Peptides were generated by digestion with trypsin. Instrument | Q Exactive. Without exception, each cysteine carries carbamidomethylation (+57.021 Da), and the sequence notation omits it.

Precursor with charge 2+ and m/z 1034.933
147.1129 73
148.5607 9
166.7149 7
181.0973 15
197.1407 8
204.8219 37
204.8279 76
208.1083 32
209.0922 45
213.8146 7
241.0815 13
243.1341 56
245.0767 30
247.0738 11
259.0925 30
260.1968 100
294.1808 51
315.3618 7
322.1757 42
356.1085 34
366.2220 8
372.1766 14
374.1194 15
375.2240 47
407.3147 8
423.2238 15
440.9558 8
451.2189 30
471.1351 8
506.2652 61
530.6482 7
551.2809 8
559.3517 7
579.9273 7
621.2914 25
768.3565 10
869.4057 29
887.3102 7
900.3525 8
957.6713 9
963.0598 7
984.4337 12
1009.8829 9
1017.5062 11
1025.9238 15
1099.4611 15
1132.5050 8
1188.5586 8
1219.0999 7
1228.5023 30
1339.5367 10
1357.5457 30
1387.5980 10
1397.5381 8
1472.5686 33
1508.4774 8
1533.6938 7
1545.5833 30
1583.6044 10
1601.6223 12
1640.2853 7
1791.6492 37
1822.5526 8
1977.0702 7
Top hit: QPIEEDEEDDTFDMDIK - very strong
Formula: C86H129N19O38S
Monoisotopic mass: 2067.8467 Da
Explained intensity: 69%
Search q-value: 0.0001
Observed mass: 2067.851 Da
Peaks accounted for:
147.1129: y1+
208.1083: b2-H2O+
209.0922: b2-NH3+
241.0815: internal EE-H2O
243.1341: internal IE
245.0767: internal ED
247.0738: internal DM
259.0925: internal EE
260.1968: y2+
322.1757: b3-NH3+
356.1085: internal EED-H2O
372.1766: internal IEE
374.1194: internal EED
375.2240: y3+
451.2189: b4-NH3+
506.2652: y4+
621.2914: y5+
768.3565: y6+
869.4057: y7+
984.4337: y8+
1025.9238: prec-H2O++
1099.4611: y9+
1228.5023: y10+
1339.5367: y11-H2O+
1357.5457: y11+
1472.5686: y12+
1545.5833: b13-H2O+
1583.6044: y13-H2O+
1601.6223: y13+
1791.6492: b15-H2O+